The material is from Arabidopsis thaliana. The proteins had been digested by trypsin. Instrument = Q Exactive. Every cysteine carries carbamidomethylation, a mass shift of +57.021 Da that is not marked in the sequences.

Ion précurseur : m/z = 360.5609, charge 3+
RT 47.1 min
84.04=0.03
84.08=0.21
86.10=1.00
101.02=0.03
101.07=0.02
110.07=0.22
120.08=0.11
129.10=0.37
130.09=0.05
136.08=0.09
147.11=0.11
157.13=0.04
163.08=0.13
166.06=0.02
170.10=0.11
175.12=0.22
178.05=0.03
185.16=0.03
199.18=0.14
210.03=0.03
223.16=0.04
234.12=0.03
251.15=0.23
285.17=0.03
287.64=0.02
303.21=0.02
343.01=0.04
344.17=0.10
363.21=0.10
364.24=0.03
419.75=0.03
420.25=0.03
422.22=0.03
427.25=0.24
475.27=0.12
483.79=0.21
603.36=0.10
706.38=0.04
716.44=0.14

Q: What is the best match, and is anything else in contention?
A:
#1 ILHLKGDRK (prob. 99%)

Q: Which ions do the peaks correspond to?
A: Imm-K-NH3 84.08, Imm-L/I 86.10, Imm-H 110.07, y1-H2O 129.10, y1-NH3 130.09, y1 147.11, a2 199.18, internal-LH-CO 223.16, internal-LH 251.15, y2 303.21, b3 364.24, y7^2 427.25, y4 475.27, y8^2 483.79, y5 603.36, y6 716.44